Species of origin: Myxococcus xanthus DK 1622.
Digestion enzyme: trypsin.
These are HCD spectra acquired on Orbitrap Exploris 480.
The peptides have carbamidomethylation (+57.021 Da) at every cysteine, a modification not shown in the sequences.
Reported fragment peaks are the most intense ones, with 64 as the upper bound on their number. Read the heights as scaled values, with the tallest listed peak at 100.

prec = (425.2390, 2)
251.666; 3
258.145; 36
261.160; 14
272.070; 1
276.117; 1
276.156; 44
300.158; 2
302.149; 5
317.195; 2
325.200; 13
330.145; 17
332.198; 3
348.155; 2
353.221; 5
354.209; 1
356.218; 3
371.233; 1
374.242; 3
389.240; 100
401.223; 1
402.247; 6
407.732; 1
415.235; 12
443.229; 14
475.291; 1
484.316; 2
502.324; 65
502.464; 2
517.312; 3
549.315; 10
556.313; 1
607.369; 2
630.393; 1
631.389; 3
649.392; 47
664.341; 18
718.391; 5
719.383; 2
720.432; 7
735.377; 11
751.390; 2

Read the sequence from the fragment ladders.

The precursor at m/z 425.2390, charge 2+, has a neutral mass of 848.463 Da.

y ions, from the C-terminus, starting at water plus a proton (19.018):
y2 276.156: +257.138 = a gap that could be E + K, or R + T
y3 389.240: +113.084 = L/I
y4 502.324: +113.084 = L/I
y5 649.392: +147.068 = F
y6 720.432: +71.040 = A
Delta (MH+ - last y): 129.04 = E

Sequence with mass gaps: EAFLL(257.138 Da). L stands for leucine or isoleucine, which have the same mass.

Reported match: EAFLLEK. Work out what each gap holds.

257.138: EK, 257.138 by calculation
Whole peptide: calculated 848.464 Da, measured 848.463.

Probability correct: 99%
Labelled peaks:
m/z 251.666: y4(2+)
m/z 258.145: y2-18
m/z 261.160: int(FL)
m/z 276.156: y2
m/z 325.200: y5(2+)
m/z 330.145: b3-18
m/z 332.198: int(AFL)
m/z 348.155: b3
m/z 356.218: int(LLE)
m/z 371.233: y3-18
m/z 374.242: int(FLL)
m/z 389.240: y3
m/z 443.229: b4-18
m/z 484.316: y4-18
m/z 502.324: y4
m/z 556.313: b5-18
m/z 649.392: y5
m/z 720.432: y6